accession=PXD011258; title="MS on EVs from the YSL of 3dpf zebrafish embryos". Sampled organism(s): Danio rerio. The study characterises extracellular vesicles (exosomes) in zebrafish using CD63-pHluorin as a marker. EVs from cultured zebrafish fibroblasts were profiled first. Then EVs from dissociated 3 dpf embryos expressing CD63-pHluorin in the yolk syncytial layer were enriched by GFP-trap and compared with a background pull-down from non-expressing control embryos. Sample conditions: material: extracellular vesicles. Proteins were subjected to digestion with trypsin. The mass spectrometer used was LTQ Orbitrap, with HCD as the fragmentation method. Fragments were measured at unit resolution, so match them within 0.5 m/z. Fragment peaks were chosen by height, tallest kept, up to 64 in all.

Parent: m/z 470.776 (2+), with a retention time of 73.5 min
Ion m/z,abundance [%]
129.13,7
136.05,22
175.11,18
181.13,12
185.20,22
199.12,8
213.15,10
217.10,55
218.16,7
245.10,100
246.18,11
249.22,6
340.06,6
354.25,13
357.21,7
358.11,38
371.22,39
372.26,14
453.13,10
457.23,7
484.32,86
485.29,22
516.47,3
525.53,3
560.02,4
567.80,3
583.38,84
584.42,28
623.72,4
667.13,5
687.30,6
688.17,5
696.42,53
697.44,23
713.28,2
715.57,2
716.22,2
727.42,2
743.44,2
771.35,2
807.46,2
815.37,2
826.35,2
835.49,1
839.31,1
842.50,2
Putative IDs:
- DELVLPVR: 0.99
Molecular formula: C42H73N11O13
Explained intensity: 77%
Backbone bonds with an ion: 5 of 7
Precursor neutral mass: 939.537 Da
Stretches of unproven order: D1-E2, P6-V7
Fragment annotation: 175.11 is y1; 217.10 is a2; 245.10 is b2; 340.06 is b3-H2O; 354.25 is y3-NH3; 358.11 is b3; 371.22 is y3; 372.26 is y3 M+1; 457.23 is b4; 484.32 is y4; 485.29 is y4 M+1; 583.38 is y5; 584.42 is y5 M+1; 696.42 is y6; 697.44 is y6 M+1; 807.46 is y7-H2O